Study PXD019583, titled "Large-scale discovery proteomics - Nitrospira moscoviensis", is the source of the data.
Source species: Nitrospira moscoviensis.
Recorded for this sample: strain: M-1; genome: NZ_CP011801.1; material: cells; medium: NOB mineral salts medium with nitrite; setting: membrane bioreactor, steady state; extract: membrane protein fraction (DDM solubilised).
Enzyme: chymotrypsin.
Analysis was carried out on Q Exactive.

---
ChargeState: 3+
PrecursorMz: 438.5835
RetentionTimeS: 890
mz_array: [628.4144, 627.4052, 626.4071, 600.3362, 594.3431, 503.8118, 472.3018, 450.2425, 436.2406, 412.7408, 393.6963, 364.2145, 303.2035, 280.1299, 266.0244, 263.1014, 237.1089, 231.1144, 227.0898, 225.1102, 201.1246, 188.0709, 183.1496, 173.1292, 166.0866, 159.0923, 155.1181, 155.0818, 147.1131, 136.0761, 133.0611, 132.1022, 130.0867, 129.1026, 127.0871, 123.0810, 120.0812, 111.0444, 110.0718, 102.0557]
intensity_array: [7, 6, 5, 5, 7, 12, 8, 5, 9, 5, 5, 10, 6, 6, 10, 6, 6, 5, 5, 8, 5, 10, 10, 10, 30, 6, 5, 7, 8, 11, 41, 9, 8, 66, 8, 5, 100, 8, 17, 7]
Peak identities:
y1 133.0611
y2 280.1299
b8++ 364.2145
b9++ 412.7408
y2-NH3 263.1014
y9-NH3++ 450.2425
b2-NH3++ 127.0871
imm F 120.0812
Assignment: RIAGGKSGPPLFN (85%); or none of these (15%)
PTMs: none; Chemical formula: C59H96N18O16; Precursor mass error: +2.7 ppm; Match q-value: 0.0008; Protein: Lipoprotein (NITMOv2_0409, A0A0K2G7D5); Position in protein: 65-77